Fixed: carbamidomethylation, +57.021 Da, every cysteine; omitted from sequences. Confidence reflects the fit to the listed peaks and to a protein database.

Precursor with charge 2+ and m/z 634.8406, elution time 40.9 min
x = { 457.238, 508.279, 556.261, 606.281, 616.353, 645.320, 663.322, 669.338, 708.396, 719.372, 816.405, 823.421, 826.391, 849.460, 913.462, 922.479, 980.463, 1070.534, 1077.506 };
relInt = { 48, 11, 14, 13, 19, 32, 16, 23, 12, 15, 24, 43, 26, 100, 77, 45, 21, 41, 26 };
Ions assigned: 457.238 y7(2+) | 556.261 y4 | 669.338 y5 | 816.405 y6 | 849.460 y7-CH4SO | 913.462 y7
Best candidate: LEIPFIAM[+15.9949]YR
Estimated confidence: probable, 90%
Also possible: none
Mods: oxidation on M8
Calculated mass: 1267.6635 Da
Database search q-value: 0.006
Order not fixed by the main ion series: L1-I3, A7-R10

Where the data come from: Species sampled: Arabidopsis thaliana. Conditions of this sample: strain: Col-0; time: 2.5 weeks growth; medium: soil, 16 hour photoperiod. The digestion used trypsin. Mass spectrometer: Q Exactive.